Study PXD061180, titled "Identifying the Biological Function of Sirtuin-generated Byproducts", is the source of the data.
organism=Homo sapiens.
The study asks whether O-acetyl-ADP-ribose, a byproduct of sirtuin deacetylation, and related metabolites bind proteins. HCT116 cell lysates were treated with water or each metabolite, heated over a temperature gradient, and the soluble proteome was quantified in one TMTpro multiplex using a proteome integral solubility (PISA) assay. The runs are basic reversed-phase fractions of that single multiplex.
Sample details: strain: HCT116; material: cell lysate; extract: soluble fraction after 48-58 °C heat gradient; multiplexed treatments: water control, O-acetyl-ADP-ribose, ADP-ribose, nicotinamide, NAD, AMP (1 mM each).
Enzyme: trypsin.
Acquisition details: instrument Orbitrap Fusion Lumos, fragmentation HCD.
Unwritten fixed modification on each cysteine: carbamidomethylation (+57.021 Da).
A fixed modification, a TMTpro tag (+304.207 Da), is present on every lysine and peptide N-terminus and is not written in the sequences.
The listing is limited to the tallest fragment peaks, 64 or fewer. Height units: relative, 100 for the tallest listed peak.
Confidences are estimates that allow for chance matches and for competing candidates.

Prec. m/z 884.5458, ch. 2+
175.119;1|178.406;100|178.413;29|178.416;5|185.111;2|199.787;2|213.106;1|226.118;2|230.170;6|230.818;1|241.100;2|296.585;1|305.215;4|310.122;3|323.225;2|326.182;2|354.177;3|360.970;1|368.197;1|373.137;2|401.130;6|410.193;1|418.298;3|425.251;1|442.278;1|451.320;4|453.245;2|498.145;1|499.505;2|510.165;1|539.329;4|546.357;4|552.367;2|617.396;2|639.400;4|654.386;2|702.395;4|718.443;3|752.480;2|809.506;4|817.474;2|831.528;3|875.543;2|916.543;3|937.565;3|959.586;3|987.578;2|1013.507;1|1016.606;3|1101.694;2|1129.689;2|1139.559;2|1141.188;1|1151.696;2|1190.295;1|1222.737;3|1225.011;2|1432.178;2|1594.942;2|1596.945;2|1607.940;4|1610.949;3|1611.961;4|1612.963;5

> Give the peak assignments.
451.320 is y1 +K; 552.367 is y2 +T; 639.400 is y3 +S; 752.480 is y4 +L; 809.506 is y5 +G; 937.565 is y6 +Q; 1151.696 is y8 +TL; 1222.737 is y9 +A; 418.298 is b1 +L; 546.357 is b2 +Q; 617.396 is b3 +A; 718.443 is b4 +T; 831.528 is b5 +L; 959.586 is b6 +Q; 1016.606 is b7 +G; 1129.689 is b8 +L; 1101.694 is a8; 875.543 is p-H2O++; 305.215 is cleaved tag

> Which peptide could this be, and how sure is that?
- LQATLQGLSTK [0.99]